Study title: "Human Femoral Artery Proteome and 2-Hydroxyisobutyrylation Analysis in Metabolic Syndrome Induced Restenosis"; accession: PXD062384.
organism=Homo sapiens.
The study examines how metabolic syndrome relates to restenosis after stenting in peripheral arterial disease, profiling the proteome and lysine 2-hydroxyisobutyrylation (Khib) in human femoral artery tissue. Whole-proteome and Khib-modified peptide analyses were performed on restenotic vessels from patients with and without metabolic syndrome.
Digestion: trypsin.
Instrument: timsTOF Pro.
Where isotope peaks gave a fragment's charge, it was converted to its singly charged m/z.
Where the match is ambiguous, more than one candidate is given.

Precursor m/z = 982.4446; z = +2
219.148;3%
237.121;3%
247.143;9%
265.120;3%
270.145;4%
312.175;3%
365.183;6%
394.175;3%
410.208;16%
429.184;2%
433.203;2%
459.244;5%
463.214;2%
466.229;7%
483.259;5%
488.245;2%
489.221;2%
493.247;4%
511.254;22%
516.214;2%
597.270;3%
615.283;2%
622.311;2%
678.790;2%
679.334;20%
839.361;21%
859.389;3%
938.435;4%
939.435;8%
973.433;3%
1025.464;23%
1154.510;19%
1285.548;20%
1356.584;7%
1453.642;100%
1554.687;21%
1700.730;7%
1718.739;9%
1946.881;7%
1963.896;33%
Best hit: FVYTPAMESVC(cam)GYFHR
Certainty: confident
Mods: carbamidomethylation on C11
Theoretical neutral mass: 1962.8757 Da
Error: -0.5 ppm
Share of listed intensity explained: 89%
Bond coverage: 13 of 15
Source protein: Metalloproteinase inhibitor 1 (TIMP1, P01033)
Location: 83-98
Species: Homo sapiens
Residues whose order the peaks leave open: F1-V2, H15-R16
Assigned peaks:
- 219.148: a2
- 247.143: b2
- 265.120: internal YT
- 270.145: internal TPA
- 312.175: y2
- 410.208: b3
- 429.184: internal PAME
- 459.244: y3
- 483.259: a4
- 493.247: b4-H2O
- 511.254: b4
- 516.214: internal PAMES
- 615.283: internal PAMESV
- 622.311: y4
- 678.790: y11++
- 679.334: b6
- 839.361: y6
- 859.389: y14++
- 938.435: y7
- 939.435: b8
- 973.433: precursor-H2O++
- 1025.464: y8
- 1154.510: y9
- 1285.548: b11
- 1356.584: y11
- 1453.642: y12
- 1554.687: y13
- 1700.730: y14-NH3
- 1963.896: precursor